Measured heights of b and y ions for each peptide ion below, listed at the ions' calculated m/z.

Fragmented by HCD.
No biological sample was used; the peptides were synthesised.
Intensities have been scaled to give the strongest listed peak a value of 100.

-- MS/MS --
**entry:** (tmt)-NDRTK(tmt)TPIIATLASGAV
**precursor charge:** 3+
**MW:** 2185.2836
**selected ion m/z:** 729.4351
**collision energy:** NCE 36
#mass	relative abundance	Annotation
189.1234	49.2	y2
459.2401	8.2	b2
537.3270	3.3	b5^2+
587.8508	8.2	b6^2+
692.9193	37.7	b8^2+
735.9583	8.2	y13^2+
749.4613	50.8	b9^2+
784.9799	68.9	b10^2+
786.4821	4.9	y14^2+
835.5037	100.0	b11^2+
892.0457	27.9	b12^2+
922.0461	4.9	y16^2+
927.5643	6.6	b13^2+
971.0803	3.3	b14^2+
999.5911	41.0	b15^2+
1174.6945	3.3	b6

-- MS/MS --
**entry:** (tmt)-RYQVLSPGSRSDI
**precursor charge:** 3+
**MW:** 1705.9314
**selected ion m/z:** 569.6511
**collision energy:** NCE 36
#mass	relative abundance	Annotation
132.1019	6.2	y1
193.6393	10.9	b1^2+
247.1288	9.4	y2
275.1710	3.1	b2^2+
339.2003	31.2	b3^2+
366.1878	53.1	y7^2+
388.7345	31.2	b4^2+
409.7038	6.2	y8^2+
445.2765	59.3	b5^2+
488.7925	81.2	b6^2+
537.3189	9.4	b7^2+
549.3347	15.6	b2
565.8296	29.7	b8^2+
577.2940	4.7	y5
609.3456	17.2	b9^2+
634.3155	28.1	y6
677.3932	4.7	b3
731.3682	100.0	y7
818.4003	70.3	y8
889.5457	10.9	b5
931.4843	23.4	y9
976.5778	10.9	b6
1030.5527	4.7	y10

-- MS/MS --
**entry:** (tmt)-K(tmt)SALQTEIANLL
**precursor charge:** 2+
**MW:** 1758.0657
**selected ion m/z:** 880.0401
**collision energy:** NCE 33
#mass	relative abundance	Annotation
245.1860	5.0	y2
359.2289	2.0	y3
544.3474	10.0	b6^2+
587.4281	3.0	b1
608.8687	100.0	b7^2+
665.4108	74.0	b8^2+
674.4601	1.0	b2
700.9293	89.0	b9^2+
745.4973	2.0	b3
757.9507	97.0	b10^2+
814.4928	31.0	b11^2+
858.5813	3.0	b4
986.6399	4.0	b5
1087.6876	2.0	b6
1216.7301	6.0	b7
1329.8142	4.0	b8
1400.8513	3.0	b9

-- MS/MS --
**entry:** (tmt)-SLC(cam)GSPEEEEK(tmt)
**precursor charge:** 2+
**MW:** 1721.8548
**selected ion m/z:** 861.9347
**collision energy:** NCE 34
#mass	relative abundance	Annotation
317.2022	80.0	b1
376.2757	86.0	y1
430.2863	61.0	b2
495.2531	3.0	y6^2+
505.3183	56.0	y2
590.3170	51.0	b3
634.3609	44.0	y3
647.3384	40.0	b4
734.3704	100.0	b5
763.4035	36.0	y4
892.4461	8.0	y5
960.4658	25.0	b7
989.4989	98.0	y6
1076.5309	13.0	y7
1089.5084	20.0	b8
1133.5524	32.0	y8
1218.5510	16.0	b9
1293.5830	22.0	y9
1347.5936	13.0	b10
1406.6671	12.0	y10

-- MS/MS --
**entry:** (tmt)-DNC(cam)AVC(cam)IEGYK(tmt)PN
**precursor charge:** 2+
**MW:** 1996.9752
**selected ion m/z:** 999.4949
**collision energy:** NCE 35
#mass	relative abundance	Annotation
133.0608	2.0	y1
230.1135	14.0	y2
345.1971	73.0	b1
459.2401	29.0	b2
587.3714	34.0	y3
619.2708	57.0	b3
690.3079	89.0	b4
750.4348	7.0	y4
789.3763	76.0	b5
807.4562	37.0	y5
884.9418	100.0	b11^2+
933.4681	4.0	b12^2+
936.4988	24.0	y6
949.4069	63.0	b6
1049.5829	11.0	y7
1062.4910	27.0	b7
1191.5336	39.0	b8
1209.6135	19.0	y8
1248.5551	23.0	b9
1308.6819	6.0	y9
1379.7190	3.0	y10
1411.6184	21.0	b10
1653.7926	4.0	y12

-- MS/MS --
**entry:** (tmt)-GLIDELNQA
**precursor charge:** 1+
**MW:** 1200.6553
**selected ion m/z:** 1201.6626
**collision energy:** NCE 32
#mass	relative abundance	Annotation
218.1135	1.0	y2
287.1917	13.0	b1
332.1565	1.0	y3
400.2757	41.0	b2
513.3598	34.0	b3
628.3867	100.0	b4
757.4293	79.0	b5
870.5134	40.0	b6
984.5563	33.0	b7
1112.6149	19.0	b8

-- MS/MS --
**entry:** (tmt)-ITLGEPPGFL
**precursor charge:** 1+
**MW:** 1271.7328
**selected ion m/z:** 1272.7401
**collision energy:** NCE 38
#mass	relative abundance	Annotation
279.1703	15.0	y2
336.1918	3.0	y3
343.2543	64.0	b1
433.2445	47.0	y4
444.3019	74.0	b2
530.2973	100.0	y5
557.3860	32.0	b3
614.4075	61.0	b4
743.4501	45.0	b5
840.5028	8.0	b6